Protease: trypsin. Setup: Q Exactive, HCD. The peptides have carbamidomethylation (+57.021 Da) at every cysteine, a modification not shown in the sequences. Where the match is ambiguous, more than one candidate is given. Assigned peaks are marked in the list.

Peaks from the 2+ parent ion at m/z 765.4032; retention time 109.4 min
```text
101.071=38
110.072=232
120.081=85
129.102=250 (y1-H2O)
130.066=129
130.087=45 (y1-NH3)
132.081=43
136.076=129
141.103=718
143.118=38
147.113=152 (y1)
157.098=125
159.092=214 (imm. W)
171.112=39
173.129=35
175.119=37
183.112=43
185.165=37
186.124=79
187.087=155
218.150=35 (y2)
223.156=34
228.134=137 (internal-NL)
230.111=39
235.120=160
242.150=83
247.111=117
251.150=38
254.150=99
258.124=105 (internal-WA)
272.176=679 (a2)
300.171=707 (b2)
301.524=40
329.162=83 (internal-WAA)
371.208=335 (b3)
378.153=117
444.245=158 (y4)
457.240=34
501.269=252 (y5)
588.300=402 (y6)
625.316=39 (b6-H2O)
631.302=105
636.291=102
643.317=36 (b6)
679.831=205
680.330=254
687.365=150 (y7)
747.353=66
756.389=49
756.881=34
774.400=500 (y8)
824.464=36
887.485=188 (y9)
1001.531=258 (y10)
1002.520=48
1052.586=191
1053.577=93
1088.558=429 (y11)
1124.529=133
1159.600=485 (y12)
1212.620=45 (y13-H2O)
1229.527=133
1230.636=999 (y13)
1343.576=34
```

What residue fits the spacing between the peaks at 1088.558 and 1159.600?
The gap comes to 71.042. The residue that fits is alanine (A), residue mass 71.037.

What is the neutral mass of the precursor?
In daltons, 1528.792, from (m/z − 1.00728) × 2.

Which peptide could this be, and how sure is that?
IWAASNLSVSGPEAK (99%)

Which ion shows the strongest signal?
m/z 1230.636: y13, the last 13 residues (AASNLSVSGPEAK), charge 1+.

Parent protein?
Protection of telomeres protein 1 (POT1, P62597, Gallus gallus), residues 282 to 296.